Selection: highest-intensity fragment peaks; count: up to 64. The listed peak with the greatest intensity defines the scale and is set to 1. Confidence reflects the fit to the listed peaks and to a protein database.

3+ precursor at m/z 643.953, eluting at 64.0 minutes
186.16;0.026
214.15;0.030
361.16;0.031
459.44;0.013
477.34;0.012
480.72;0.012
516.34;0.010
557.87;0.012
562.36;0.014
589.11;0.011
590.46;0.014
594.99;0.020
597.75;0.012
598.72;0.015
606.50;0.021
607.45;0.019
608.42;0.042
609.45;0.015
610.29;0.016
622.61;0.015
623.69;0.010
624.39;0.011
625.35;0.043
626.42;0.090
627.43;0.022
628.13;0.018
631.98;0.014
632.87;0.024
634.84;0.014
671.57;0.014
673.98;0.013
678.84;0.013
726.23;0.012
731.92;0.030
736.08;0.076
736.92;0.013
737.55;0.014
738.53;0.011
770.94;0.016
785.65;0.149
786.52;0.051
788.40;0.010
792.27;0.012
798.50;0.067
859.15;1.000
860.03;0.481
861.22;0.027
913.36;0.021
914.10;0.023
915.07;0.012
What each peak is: 798.50 -> b16^2 | 785.65 -> y15-NH3^2
Leading candidate: TLEDLTLDSGYGAGDSC[Carbamidomethyl]R
Confidence: 60%
Not ruled out: other 40%
Measured neutral mass: 1928.837 Da

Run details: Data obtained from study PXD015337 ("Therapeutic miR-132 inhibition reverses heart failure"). Organism of origin: Rattus norvegicus. Conditions of this sample: material: neonatal rat cardiomyocytes, membrane protein fraction. Protein digestion was performed with trypsin. Spectra were acquired on Orbitrap Fusion Lumos. MS2 resolution: low (0.5 m/z tolerance).